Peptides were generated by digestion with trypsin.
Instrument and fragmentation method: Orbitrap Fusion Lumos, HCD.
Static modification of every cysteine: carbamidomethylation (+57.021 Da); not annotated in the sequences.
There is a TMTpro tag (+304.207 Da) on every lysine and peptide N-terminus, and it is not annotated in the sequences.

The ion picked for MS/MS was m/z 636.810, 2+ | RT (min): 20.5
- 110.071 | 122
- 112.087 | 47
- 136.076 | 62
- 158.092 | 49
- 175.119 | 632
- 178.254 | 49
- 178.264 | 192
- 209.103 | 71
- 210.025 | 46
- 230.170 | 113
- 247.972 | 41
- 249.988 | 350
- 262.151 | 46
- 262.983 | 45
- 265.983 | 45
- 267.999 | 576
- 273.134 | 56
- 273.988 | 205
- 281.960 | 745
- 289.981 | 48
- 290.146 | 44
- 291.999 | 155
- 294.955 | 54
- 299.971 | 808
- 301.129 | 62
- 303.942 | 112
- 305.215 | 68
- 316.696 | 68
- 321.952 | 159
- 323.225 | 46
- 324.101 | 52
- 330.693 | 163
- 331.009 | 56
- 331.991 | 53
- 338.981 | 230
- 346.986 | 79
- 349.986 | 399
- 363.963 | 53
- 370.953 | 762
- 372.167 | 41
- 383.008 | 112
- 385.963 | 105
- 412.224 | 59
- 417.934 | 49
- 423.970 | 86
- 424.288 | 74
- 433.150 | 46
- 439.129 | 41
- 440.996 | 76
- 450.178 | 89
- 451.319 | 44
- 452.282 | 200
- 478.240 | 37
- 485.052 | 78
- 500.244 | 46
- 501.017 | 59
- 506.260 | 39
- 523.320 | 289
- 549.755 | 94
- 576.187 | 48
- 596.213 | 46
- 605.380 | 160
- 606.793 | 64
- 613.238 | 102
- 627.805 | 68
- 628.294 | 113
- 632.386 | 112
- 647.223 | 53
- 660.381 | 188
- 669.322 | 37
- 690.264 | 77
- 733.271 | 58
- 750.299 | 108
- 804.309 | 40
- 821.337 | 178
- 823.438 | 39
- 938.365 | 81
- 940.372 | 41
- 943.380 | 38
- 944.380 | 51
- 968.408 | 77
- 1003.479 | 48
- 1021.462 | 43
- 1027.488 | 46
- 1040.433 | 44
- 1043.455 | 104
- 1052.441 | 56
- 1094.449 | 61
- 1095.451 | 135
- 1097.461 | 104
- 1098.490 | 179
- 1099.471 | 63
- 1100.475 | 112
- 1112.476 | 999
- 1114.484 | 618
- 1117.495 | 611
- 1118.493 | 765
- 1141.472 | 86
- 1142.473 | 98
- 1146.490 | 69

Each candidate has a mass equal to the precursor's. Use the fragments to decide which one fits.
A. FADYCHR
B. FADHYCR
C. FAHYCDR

Final answer: C, FAHYCDR.

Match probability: 99%
Fragment annotation:
y1	175.119
y2	290.146
y3	450.178
y4	613.238
y5	750.299
y6	821.337
b1	452.282
b2	523.320
b3	660.381
b4	823.438
b4 2+	412.224
b6	1098.490
b6 2+	549.755
y1-NH3	158.092
y3-NH3	433.150
y4-NH3	596.213
y5-NH3	733.271
y6-NH3	804.309
a1	424.288
a3	632.386
p-H2O 2+	627.805
p-NH3 2+	628.294
internal AHY	372.167
internal YCD	439.129
internal HYCD	576.187
imm(H)	110.071
imm(R-NH3)	112.087
imm(Y)	136.076
tag ion	305.215